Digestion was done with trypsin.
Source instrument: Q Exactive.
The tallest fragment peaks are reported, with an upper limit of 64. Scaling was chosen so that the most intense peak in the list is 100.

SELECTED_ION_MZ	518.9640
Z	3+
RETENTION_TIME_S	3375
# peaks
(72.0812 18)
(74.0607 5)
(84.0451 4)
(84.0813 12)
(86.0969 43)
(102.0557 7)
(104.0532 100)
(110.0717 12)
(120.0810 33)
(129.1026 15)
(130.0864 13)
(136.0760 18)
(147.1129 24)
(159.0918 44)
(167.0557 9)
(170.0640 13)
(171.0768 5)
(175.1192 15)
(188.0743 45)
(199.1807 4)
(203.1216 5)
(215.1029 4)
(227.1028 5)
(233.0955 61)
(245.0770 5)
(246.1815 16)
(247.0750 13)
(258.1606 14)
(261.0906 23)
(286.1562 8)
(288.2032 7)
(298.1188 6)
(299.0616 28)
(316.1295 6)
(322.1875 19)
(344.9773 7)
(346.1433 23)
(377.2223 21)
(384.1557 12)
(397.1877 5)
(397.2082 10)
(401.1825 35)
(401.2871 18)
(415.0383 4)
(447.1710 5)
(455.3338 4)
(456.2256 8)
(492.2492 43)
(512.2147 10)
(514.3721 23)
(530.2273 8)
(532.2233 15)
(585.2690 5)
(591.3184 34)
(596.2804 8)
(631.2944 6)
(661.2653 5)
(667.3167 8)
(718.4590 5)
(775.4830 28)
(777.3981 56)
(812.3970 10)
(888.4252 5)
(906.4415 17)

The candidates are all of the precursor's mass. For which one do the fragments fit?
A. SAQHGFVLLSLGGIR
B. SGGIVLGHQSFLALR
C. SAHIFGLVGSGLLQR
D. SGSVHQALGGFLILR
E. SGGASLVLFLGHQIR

D fits best.

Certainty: 0.99
Annotation:
* 175.1192 = y1
* 288.2032 = y2
* 401.2871 = y3
* 514.3721 = y4
* 718.4590 = y6
* 775.4830 = y7
* 596.2804 = b6
* 667.3167 = b7
* 72.0812 = V immonium
* 84.0451 = Q-NH3 immonium
* 86.0969 = L/I immonium
* 110.0717 = H immonium
* 120.0810 = F immonium
Likely also present: MEWVDMVK [z=2] - y1 147.1129, y2 246.1815, b2 261.0906, y3 377.2223, b3 447.1710, y4 492.2492, y5 591.3184, b5 661.2653, y6 777.3981, y7 906.4415